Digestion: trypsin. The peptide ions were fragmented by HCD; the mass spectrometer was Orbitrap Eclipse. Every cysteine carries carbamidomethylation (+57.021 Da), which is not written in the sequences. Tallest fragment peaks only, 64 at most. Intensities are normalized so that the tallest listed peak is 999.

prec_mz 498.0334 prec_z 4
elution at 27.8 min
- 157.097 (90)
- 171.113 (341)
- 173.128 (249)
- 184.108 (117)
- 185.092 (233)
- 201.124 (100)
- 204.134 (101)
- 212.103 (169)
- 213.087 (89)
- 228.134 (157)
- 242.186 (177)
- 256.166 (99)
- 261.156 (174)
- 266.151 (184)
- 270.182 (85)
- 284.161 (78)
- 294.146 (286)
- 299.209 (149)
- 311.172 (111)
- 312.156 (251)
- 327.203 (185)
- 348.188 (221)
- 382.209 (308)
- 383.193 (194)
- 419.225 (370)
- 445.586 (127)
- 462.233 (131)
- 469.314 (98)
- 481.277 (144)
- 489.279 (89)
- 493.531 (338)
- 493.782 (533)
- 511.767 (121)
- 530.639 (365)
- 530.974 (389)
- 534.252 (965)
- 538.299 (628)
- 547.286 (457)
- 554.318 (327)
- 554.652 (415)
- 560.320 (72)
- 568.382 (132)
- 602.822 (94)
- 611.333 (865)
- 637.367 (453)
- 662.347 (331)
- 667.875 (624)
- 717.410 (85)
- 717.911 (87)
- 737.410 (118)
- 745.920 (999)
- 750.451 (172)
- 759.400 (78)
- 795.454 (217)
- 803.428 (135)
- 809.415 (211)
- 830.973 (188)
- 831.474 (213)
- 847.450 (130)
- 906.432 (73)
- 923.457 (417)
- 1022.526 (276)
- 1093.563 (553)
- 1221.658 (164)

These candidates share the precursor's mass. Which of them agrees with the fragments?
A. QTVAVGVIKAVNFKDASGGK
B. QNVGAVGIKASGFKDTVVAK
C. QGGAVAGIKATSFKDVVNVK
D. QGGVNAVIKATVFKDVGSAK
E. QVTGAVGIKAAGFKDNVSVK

It is A, QTVAVGVIKAVNFKDASGGK.

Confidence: almost certain
Fragment ions:
204.134	y2
261.156	y3
348.188	y4
419.225	y5
534.252	y6
662.347	y7
809.415	y8
923.457	y9
462.233	y9 2+
1022.526	y10
511.767	y10 2+
1093.563	y11
547.286	y11 2+
1221.658	y12
611.333	y12 2+
667.875	y13 2+
445.586	y13 3+
717.410	y14 2+
745.920	y15 2+
795.454	y16 2+
530.639	y16 3+
830.973	y17 2+
554.318	y17 3+
906.432	y9-NH3
602.822	y12-NH3 2+
737.410	y15-NH3 2+
212.103	b2-H2O
213.087	b2-NH3
311.172	b3-H2O
312.156	b3-NH3
382.209	b4-H2O
383.193	b4-NH3
481.277	b5-H2O
538.299	b6-H2O
637.367	b7-H2O
750.451	b8-H2O
493.531	p-H2O 4+
493.782	p-NH3 4+
157.097	internal VG
171.113	internal VA
173.128	internal TV-CO
201.124	internal TV
228.134	internal AVG
242.186	internal IK
256.166	internal VGV
270.182	internal VAV
299.209	internal KAV
327.203	internal VAVG
489.279	internal VNFK
530.974	y16 3+ isotope
554.652	y17 3+ isotope
717.911	y14 2+ isotope
831.474	y17 2+ isotope